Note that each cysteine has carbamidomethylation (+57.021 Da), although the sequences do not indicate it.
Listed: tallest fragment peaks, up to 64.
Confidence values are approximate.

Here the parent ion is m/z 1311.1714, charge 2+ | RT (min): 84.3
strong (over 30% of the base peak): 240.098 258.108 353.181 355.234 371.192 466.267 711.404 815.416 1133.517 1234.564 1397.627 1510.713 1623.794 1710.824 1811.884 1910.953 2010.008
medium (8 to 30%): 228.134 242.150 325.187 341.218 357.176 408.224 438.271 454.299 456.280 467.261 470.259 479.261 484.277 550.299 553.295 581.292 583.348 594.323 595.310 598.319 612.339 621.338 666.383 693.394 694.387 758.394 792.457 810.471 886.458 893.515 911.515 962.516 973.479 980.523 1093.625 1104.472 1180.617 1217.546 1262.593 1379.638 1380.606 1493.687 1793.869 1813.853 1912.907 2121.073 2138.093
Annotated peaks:
408.224: y3 +NFK
479.261: y4 +A
550.299: y5 +A
621.338: y6 +A
758.394: y7 +H
815.416: y8 +G
886.458: y9 +A
973.479: y10 +S
1133.517: y11 +C
1234.564: y12 +T
1397.627: y13 +Y
1510.713: y14 +I
1623.794: y15 +I
1710.824: y16 +S
1811.884: y17 +T
1910.953: y18 +V
2010.008: y19 +V
258.108: b2 +EQ
371.192: b3 +L
484.277: b4 +I
612.339: b5 +Q
711.404: b6 +V
810.471: b7 +V
911.515: b8 +T
1217.546: y12-NH3
1380.606: y13-NH3
1493.687: y14-NH3
1793.869: y17-H2O
240.098: b2-H2O
353.181: b3-H2O
466.267: b4-H2O
594.323: b5-H2O
595.310: b5-NH3
693.394: b6-H2O
792.457: b7-H2O
893.515: b8-H2O
1093.625: b10-H2O
456.280: a4
228.134: QV internal
242.150: QL internal
341.218: IQV internal
355.234: QLI internal
Sequence: EQLIQVVTSIIYTCSAGHAAANFK
Chance of being right: 99%
Elemental formula: C116H185N31O36S
Calculated mass: 2620.3319 Da
Intensity explained: 82%
Cleavages seen: 20 of 23
From protein: Lipoxygenase domain-containing protein (DPMN_013206, A0A9D4S276)
Taxon: Dreissena polymorpha
Neutral mass: 2620.328 Da
Residues the ladder does not order: E1-Q2, N22-K24

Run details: The specimen is from Dreissena polymorpha. For digestion, trypsin was used. Tandem mass spectra were obtained on Q Exactive.